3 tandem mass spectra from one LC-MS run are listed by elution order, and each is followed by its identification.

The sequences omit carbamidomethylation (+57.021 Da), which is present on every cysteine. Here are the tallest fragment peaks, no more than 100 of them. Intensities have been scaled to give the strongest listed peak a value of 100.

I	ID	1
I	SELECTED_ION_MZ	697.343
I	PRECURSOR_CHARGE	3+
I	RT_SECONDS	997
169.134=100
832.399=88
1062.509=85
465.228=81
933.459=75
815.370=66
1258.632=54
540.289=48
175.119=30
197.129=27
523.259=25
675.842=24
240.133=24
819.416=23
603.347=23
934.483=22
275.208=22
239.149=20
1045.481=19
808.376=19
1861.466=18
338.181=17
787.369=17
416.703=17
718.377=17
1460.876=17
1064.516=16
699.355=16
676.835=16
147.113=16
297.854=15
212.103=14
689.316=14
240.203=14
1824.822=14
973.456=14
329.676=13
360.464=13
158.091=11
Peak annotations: 147.113 y1 +K | 275.208 y2 +K | 603.347 y5 +EAQ | 718.377 y6 +D | 819.416 y7 +T | 933.459 y8 +N | 1062.509 y9 +E | 1258.632 y11 +PV | 540.289 b4 | 832.399 b6 +YE | 416.703 b6(2+) | 465.228 b7(2+) +P | 1045.481 y9-NH3 | 523.259 b4-NH3 | 815.370 b6-NH3 | 169.134 int. PV-CO | 197.129 int. PV
Sequence: [+43.0058]-RKPDYEPVENTDEAQKK
Probability correct: 99%
Lower-ranked matches: -
Species: Homo sapiens
Order not shown by the fragments: R1-D4, Y5-E6, E13-Q15

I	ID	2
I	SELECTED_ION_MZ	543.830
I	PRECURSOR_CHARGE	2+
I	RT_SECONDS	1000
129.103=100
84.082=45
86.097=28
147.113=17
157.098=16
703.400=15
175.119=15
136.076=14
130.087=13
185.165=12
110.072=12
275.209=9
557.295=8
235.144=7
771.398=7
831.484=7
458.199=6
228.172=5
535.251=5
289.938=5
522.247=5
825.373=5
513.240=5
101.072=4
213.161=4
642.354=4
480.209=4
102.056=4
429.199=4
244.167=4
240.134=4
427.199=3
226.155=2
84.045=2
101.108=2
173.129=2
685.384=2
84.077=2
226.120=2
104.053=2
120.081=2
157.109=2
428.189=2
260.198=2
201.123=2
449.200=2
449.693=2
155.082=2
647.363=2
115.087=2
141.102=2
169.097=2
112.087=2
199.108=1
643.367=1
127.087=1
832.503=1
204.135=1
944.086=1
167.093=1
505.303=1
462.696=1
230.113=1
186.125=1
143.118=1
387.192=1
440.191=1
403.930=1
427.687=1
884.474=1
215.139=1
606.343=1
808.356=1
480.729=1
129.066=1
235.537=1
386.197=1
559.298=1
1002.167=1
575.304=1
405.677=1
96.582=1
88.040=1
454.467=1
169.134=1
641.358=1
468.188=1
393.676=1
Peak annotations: 147.113 y1 +K | 275.209 y2 +K | 505.303 y4 +TE | 606.343 y5 +T | 703.400 y6 +P | 831.484 y7 +K | 157.098 b1 +[+43.0058]-L | 130.087 y1-NH3 | 685.384 y6-H2O | 129.103 a1 | 228.172 a2 | 199.108 int. PT | 226.155 int. KP | 429.199 int. PTTE | 557.295 int. PTTEK | 84.045 immonium E-H2O | 84.082 immonium K-NH3 | 86.097 immonium L/I | 101.108 immonium K | 102.056 immonium E
Sequence: [+43.0058]-LVKPTTEKK
Probability correct: 99%
Lower-ranked matches: -
Species: Homo sapiens
Order not shown by the fragments: T6-E7

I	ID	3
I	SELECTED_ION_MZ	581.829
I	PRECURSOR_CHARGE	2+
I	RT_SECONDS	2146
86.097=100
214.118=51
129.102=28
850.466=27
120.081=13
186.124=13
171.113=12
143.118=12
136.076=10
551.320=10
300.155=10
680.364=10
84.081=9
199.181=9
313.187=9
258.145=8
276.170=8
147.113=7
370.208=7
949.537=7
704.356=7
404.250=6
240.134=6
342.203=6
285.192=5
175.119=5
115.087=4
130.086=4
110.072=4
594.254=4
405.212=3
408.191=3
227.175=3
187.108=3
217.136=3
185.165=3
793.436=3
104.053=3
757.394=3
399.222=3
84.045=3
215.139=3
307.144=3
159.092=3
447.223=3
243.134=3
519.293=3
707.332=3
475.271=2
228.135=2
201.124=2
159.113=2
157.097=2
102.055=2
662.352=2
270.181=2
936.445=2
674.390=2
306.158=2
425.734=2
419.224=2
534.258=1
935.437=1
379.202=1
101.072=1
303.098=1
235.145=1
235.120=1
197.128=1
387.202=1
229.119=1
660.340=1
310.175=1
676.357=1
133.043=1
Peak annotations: 147.113 y1 +K | 404.250 y3 +KE | 551.320 y4 +F | 680.364 y5 +E | 850.466 y7 +GI | 425.734 y7(2+) | 949.537 y8 +V | 475.271 y8(2+) | 214.118 b2 +[+43.0058]-GL | 313.187 b3 +V | 370.208 b4 +G | 129.102 y1-H2O | 130.086 y1-NH3 | 258.145 y2-H2O | 662.352 y5-H2O | 186.124 a2 | 285.192 a3 | 143.118 int. GI-CO | 157.097 int. VG | 171.113 int. GI | 215.139 int. IE-CO | 243.134 int. IE | 270.181 int. LVG | 276.170 int. FK | 300.155 int. GIE | 387.202 int. EFK-H2O | 399.222 int. VGIE | 405.212 int. EFK | 447.223 int. GIEF | 534.258 int. EFKE | 84.045 immonium E-H2O | 84.081 immonium K-NH3 | 86.097 immonium L/I | 102.055 immonium E | 120.081 immonium F
Sequence: [+43.0058]-GLVGIEFKEK
Probability correct: 99%
Lower-ranked matches: -
Species: Homo sapiens
Order not shown by the fragments: G1-L2, K8-E9

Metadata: The sample was prepared from Homo sapiens. Pilot study comparing proteomics quantification strategies (label-free, tandem mass tag labelling and data-independent acquisition) on lung squamous cell carcinomas and adjacent lung tissues. This dataset is the label-free arm: four tumour and four adjacent non-tumour tissue samples, each split into 12 basic reversed-phase fractions and injected in duplicate. Experimental condition: material: lung tissue; clinical group: lung squamous cell carcinoma tumor; method: label-free LC-MS/MS, Q Exactive, basic reversed-phase fractionation; fraction: bRPLC fraction 04. Enzymatic digestion was performed using trypsin. Fragmentation: HCD.